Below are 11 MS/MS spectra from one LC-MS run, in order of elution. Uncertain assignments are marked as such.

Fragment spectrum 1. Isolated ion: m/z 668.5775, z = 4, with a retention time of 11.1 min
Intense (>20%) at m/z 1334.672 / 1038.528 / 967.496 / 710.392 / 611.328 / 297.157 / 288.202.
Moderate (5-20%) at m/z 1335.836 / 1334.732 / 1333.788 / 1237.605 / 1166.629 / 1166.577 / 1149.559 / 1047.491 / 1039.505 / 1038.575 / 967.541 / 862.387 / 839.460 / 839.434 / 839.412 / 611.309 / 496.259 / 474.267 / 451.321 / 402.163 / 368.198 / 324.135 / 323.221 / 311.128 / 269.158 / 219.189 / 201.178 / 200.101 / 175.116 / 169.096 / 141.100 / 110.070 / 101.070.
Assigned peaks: -
Peptide matches: unidentified

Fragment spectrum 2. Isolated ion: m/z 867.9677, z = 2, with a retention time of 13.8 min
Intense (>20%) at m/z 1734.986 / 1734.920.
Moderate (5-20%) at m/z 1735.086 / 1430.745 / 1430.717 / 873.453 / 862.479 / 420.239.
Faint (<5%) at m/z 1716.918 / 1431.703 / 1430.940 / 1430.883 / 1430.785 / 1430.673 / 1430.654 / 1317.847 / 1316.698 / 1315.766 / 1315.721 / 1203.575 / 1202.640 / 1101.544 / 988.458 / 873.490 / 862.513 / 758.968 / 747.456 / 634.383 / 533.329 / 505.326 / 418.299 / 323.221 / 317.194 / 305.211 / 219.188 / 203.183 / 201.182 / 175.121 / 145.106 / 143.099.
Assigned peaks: -
Peptide matches: unassigned

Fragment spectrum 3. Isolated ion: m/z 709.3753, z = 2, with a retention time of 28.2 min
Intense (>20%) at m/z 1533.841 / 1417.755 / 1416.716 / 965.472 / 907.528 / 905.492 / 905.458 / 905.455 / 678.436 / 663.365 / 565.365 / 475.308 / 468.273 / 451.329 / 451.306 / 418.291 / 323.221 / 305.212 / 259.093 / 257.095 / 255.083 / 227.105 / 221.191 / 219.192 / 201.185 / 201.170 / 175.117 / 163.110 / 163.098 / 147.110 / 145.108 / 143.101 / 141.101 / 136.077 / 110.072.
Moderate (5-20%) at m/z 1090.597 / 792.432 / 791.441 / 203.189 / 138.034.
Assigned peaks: -
Peptide matches: unassigned

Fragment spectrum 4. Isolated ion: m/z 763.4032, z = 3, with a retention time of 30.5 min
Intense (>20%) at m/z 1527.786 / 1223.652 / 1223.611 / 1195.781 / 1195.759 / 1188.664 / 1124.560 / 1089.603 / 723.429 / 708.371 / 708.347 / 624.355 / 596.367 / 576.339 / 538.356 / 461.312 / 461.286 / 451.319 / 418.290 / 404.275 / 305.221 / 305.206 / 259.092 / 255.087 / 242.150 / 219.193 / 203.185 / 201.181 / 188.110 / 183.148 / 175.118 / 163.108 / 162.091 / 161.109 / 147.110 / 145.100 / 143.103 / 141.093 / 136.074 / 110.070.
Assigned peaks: 451.32 [y(1) +K[iTRAQ8plex]] | 538.36 [y(2) +S] | 418.29 [b(1) +[iTRAQ8plex]-L]
Peptide matches:
1) [iTRAQ8plex]-LENTEDSELGNLMSK[iTRAQ8plex] [35%]

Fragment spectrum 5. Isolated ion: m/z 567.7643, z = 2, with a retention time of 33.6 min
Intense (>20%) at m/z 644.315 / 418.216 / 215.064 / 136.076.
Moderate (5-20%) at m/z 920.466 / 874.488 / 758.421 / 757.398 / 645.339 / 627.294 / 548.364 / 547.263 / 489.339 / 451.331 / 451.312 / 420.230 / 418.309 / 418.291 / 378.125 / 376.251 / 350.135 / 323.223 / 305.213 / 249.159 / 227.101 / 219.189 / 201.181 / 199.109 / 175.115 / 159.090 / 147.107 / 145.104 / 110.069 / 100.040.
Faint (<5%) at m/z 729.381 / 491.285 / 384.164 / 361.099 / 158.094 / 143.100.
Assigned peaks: -
Peptide matches: unassigned

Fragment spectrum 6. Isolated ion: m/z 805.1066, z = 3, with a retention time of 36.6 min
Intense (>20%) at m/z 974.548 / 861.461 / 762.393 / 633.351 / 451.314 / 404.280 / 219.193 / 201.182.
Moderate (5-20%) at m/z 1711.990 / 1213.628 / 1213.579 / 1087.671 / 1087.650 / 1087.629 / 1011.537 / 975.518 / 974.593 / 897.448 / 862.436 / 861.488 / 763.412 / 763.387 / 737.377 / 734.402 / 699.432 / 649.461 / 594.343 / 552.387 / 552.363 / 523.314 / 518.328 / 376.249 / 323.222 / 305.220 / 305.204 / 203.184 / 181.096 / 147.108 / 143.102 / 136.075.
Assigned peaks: -
Peptide matches: no peptide assigned

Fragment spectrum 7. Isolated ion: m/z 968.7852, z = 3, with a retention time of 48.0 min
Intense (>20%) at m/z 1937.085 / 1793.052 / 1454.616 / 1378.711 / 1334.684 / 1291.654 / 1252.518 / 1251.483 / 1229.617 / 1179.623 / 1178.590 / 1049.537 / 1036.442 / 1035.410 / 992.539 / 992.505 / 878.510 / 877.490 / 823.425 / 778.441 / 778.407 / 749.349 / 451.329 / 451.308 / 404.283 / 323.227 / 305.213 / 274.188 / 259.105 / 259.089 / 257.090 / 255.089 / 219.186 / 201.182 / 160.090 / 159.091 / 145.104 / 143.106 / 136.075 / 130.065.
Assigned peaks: -
Peptide matches: unidentified

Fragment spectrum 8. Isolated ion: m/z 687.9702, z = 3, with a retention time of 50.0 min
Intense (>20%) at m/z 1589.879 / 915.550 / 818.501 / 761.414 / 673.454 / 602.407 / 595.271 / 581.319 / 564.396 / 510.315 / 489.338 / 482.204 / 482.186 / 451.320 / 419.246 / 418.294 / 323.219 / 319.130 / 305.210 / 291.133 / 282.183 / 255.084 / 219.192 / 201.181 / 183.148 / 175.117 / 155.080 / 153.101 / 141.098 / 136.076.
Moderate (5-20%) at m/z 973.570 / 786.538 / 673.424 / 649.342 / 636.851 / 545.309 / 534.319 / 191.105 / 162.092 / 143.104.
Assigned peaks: -
Peptide matches: unknown

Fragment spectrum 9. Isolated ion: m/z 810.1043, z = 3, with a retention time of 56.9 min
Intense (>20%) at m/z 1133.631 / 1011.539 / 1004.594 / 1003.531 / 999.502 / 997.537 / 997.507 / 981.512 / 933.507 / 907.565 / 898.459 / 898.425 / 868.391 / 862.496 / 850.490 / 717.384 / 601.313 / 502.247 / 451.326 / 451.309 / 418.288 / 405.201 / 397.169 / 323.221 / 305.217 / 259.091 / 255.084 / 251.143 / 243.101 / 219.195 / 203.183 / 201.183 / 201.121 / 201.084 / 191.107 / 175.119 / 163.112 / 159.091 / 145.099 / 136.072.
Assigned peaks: -
Peptide matches: unknown

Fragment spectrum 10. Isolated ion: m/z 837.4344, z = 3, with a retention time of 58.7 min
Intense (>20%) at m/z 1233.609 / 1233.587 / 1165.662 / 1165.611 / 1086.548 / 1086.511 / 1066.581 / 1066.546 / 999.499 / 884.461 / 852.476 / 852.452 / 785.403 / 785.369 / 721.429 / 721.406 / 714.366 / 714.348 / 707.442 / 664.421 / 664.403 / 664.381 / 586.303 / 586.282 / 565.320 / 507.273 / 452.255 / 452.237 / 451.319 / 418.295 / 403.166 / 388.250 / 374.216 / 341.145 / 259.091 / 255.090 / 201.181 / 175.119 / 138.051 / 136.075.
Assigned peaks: -
Peptide matches: unassigned

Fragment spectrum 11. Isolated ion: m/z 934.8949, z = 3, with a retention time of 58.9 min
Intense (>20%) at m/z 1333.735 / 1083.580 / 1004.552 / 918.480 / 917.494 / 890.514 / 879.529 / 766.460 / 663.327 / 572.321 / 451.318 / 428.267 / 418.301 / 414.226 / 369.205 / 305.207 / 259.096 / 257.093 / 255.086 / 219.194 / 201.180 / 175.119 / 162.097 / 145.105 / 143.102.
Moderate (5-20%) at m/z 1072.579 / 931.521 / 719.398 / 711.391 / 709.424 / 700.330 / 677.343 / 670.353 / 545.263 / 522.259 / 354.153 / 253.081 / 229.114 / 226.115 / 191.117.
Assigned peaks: -
Peptide matches: none found

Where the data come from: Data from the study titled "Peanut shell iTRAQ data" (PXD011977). The sample comes from Arachis hypogaea. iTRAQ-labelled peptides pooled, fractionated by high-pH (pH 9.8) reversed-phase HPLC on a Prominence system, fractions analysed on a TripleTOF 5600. Recorded for this sample: run type: fraction series; material: shell; extract: high-pH reversed-phase peptide fraction; itraq channels: mixed treatment conditions. Enzymatic digestion was performed using trypsin. Instrument | TripleTOF 5600.